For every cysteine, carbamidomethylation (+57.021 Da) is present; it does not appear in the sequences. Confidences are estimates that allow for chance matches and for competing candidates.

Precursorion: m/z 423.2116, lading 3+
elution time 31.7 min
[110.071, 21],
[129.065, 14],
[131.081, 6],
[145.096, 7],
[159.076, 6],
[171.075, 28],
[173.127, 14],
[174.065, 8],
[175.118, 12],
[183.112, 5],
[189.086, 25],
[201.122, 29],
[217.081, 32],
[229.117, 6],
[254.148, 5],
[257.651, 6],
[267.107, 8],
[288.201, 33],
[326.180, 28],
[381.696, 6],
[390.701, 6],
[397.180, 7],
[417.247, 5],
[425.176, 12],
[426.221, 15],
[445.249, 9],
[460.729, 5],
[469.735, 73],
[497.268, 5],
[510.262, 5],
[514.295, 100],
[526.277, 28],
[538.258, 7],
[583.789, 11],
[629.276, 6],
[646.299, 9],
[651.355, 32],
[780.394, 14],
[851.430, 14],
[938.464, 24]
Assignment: TDISAQ[+0.9840]HPELR
Chance of being right: 0.99
Elemental formula: C53H86N16O20 | Calculated mass: 1266.6204 Da | Precursor error: -5.9 ppm | Share of listed intensity explained: 86% | Bond coverage: 10 of 10 | From protein: Secernin-2 (SCRN2, Q96FV2) | Location: 199-209 | Observed mass: 1266.613 Da
Annotated peaks:
[110.071, 21] <imm. H>,
[129.065, 14] <n/a>,
[131.081, 6] <SA-28 internal>,
[145.096, 7] <n/a>,
[159.076, 6] <SA internal>,
[171.075, 28] <n/a>,
[173.127, 14] <IS-28 internal>,
[174.065, 8] <n/a>,
[175.118, 12] <y1>,
[183.112, 5] <IS-18 internal>,
[189.086, 25] <a2>,
[201.122, 29] <IS internal>,
[217.081, 32] <b2>,
[229.117, 6] <DI internal>,
[254.148, 5] <n/a>,
[257.651, 6] <y4^2>,
[267.107, 8] <Q[+0.9840]H internal>,
[288.201, 33] <y2>,
[326.180, 28] <y5^2>,
[381.696, 6] <y6-18^2>,
[390.701, 6] <y6^2>,
[397.180, 7] <n/a>,
[417.247, 5] <y3>,
[425.176, 12] <SAQ[+0.9840]H internal>,
[426.221, 15] <y7^2>,
[445.249, 9] <n/a>,
[460.729, 5] <y8-18^2>,
[469.735, 73] <y8^2>,
[497.268, 5] <y4-17>,
[510.262, 5] <n/a>,
[514.295, 100] <y4>,
[526.277, 28] <y9^2>,
[538.258, 7] <b10-18^2>,
[583.789, 11] <y10^2>,
[629.276, 6] <n/a>,
[646.299, 9] <n/a>,
[651.355, 32] <y5>,
[780.394, 14] <y6>,
[851.430, 14] <y7>,
[938.464, 24] <y8>

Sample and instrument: The sample under study is from Homo sapiens. MS/MS fragmentation: HCD.